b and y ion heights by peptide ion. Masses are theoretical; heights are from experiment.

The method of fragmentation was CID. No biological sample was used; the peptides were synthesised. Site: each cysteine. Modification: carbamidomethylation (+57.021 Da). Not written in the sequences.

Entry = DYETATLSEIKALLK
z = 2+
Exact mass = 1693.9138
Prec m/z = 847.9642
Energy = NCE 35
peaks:
mz: 260.197, intensity: 5, assignment: y2
mz: 279.098, intensity: 7, assignment: b2
mz: 373.281, intensity: 7, assignment: y3
mz: 407.773, intensity: 3, assignment: y7 2+
mz: 408.140, intensity: 8, assignment: b3
mz: 444.318, intensity: 18, assignment: y4
mz: 451.289, intensity: 3, assignment: y8 2+
mz: 507.832, intensity: 4, assignment: y9 2+
mz: 509.188, intensity: 14, assignment: b4
mz: 558.355, intensity: 10, assignment: y10 2+
mz: 572.413, intensity: 14, assignment: y5
mz: 580.225, intensity: 9, assignment: b5
mz: 593.874, intensity: 8, assignment: y11 2+
mz: 626.309, intensity: 6, assignment: b11 2+
mz: 644.398, intensity: 42, assignment: y12 2+
mz: 661.827, intensity: 8, assignment: b12 2+
mz: 681.273, intensity: 16, assignment: b6
mz: 685.497, intensity: 26, assignment: y6
mz: 708.919, intensity: 44, assignment: y13 2+
mz: 718.369, intensity: 7, assignment: b13 2+
mz: 774.911, intensity: 8, assignment: b14 2+
mz: 790.451, intensity: 44, assignment: y14 2+
mz: 794.357, intensity: 11, assignment: b7
mz: 814.540, intensity: 34, assignment: y7
mz: 881.389, intensity: 5, assignment: b8
mz: 901.572, intensity: 100, assignment: y8
mz: 1010.431, intensity: 6, assignment: b9
mz: 1014.656, intensity: 56, assignment: y9
mz: 1115.703, intensity: 75, assignment: y10
mz: 1123.515, intensity: 8, assignment: b10
mz: 1186.741, intensity: 29, assignment: y11
mz: 1251.610, intensity: 2, assignment: b11
mz: 1287.788, intensity: 24, assignment: y12
mz: 1322.647, intensity: 13, assignment: b12
mz: 1416.831, intensity: 4, assignment: y13
mz: 1435.731, intensity: 19, assignment: b13
mz: 1548.816, intensity: 16, assignment: b14

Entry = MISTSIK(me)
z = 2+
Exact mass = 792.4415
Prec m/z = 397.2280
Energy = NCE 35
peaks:
mz: 245.132, intensity: 31, assignment: b2
mz: 332.164, intensity: 2, assignment: b3
mz: 361.245, intensity: 1, assignment: y3
mz: 462.292, intensity: 2, assignment: y4
mz: 549.324, intensity: 100, assignment: y5
mz: 662.408, intensity: 13, assignment: y6

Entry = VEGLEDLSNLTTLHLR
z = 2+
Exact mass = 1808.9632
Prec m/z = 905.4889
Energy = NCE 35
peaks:
mz: 286.140, intensity: 3, assignment: b3
mz: 288.203, intensity: 6, assignment: y2
mz: 399.224, intensity: 3, assignment: b4
mz: 425.262, intensity: 35, assignment: y3
mz: 484.288, intensity: 1, assignment: y8 2+
mz: 528.266, intensity: 6, assignment: b5
mz: 538.346, intensity: 26, assignment: y4
mz: 584.346, intensity: 5, assignment: y10 2+
mz: 639.394, intensity: 44, assignment: y5
mz: 641.859, intensity: 2, assignment: y11 2+
mz: 643.293, intensity: 10, assignment: b6
mz: 706.381, intensity: 9, assignment: y12 2+
mz: 740.441, intensity: 76, assignment: y6
mz: 756.377, intensity: 15, assignment: b7
mz: 761.891, intensity: 3, assignment: b14 2+
mz: 762.923, intensity: 6, assignment: y13 2+
mz: 791.433, intensity: 64, assignment: y14 2+
mz: 818.433, intensity: 1, assignment: b15 2+
mz: 843.409, intensity: 5, assignment: b8
mz: 853.525, intensity: 28, assignment: y7
mz: 855.955, intensity: 10, assignment: y15 2+
mz: 957.452, intensity: 6, assignment: b9
mz: 967.568, intensity: 43, assignment: y8
mz: 1054.600, intensity: 100, assignment: y9
mz: 1070.536, intensity: 19, assignment: b10
mz: 1167.684, intensity: 52, assignment: y10
mz: 1171.584, intensity: 6, assignment: b11
mz: 1272.632, intensity: 4, assignment: b12
mz: 1282.711, intensity: 59, assignment: y11
mz: 1385.716, intensity: 9, assignment: b13
mz: 1411.754, intensity: 31, assignment: y12
mz: 1522.775, intensity: 14, assignment: b14
mz: 1581.859, intensity: 7, assignment: y14
mz: 1635.859, intensity: 18, assignment: b15

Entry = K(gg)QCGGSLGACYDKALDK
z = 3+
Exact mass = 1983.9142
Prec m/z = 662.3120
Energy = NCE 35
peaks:
mz: 262.140, intensity: 7, assignment: y2
mz: 287.682, intensity: 2, assignment: y5 2+
mz: 371.204, intensity: 14, assignment: b2
mz: 375.224, intensity: 3, assignment: y3
mz: 423.200, intensity: 1, assignment: b7 2+
mz: 426.727, intensity: 4, assignment: y7 2+
mz: 446.261, intensity: 8, assignment: y4
mz: 451.711, intensity: 2, assignment: b8 2+
mz: 487.230, intensity: 3, assignment: b9 2+
mz: 506.742, intensity: 13, assignment: y8 2+
mz: 531.234, intensity: 8, assignment: b3
mz: 542.261, intensity: 9, assignment: y9 2+
mz: 567.245, intensity: 4, assignment: b10 2+
mz: 570.771, intensity: 24, assignment: y10 2+
mz: 574.356, intensity: 14, assignment: y5
mz: 588.256, intensity: 4, assignment: b4
mz: 627.313, intensity: 15, assignment: y11 2+
mz: 645.277, intensity: 3, assignment: b5
mz: 648.777, intensity: 1, assignment: b11 2+
mz: 670.829, intensity: 4, assignment: y12 2+
mz: 689.383, intensity: 9, assignment: y6
mz: 699.340, intensity: 7, assignment: y13 2+
mz: 706.290, intensity: 8, assignment: b12 2+
mz: 727.851, intensity: 41, assignment: y14 2+
mz: 732.309, intensity: 8, assignment: b6
mz: 805.856, intensity: 9, assignment: b14 2+
mz: 807.866, intensity: 100, assignment: y15 2+
mz: 845.393, intensity: 12, assignment: b7
mz: 852.446, intensity: 19, assignment: y7
mz: 862.398, intensity: 21, assignment: b15 2+
mz: 871.895, intensity: 9, assignment: y16 2+
mz: 902.415, intensity: 11, assignment: b8
mz: 919.912, intensity: 32, assignment: b16 2+
mz: 973.452, intensity: 7, assignment: b9
mz: 1012.477, intensity: 15, assignment: y8
mz: 1083.514, intensity: 4, assignment: y9
mz: 1133.483, intensity: 2, assignment: b10
mz: 1140.535, intensity: 11, assignment: y10
mz: 1253.620, intensity: 2, assignment: y11
mz: 1411.573, intensity: 2, assignment: b12